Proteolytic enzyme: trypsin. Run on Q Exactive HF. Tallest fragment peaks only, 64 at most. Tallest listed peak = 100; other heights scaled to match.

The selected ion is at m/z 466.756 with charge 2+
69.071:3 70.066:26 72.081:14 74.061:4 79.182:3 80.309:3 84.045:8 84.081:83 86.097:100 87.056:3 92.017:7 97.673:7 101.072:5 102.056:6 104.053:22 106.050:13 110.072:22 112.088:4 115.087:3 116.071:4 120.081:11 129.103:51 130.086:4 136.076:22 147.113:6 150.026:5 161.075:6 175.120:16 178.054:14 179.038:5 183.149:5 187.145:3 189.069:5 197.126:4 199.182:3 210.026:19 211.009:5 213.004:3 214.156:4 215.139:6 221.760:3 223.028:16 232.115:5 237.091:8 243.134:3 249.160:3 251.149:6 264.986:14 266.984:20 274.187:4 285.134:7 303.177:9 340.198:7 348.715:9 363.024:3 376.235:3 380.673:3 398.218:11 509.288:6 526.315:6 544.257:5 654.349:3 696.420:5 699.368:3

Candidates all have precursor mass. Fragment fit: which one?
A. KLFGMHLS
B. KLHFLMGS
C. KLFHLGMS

Candidate C: KLFHLGMS. The b and y ions that match come to 2 for A, 2 for B and 6 for C.

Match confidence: 95%
Labelled peaks: imm L/I at 86.097, imm K-NH3 at 84.081, imm H at 110.072, imm M at 104.053, y1 at 106.050, imm F at 120.081, int(LFH) at 398.218, b6^2 at 348.715, y2 at 237.091, b6-NH3^2 at 340.198, b4-NH3 at 509.288, b4 at 526.315, y5 at 544.257, b6 at 696.420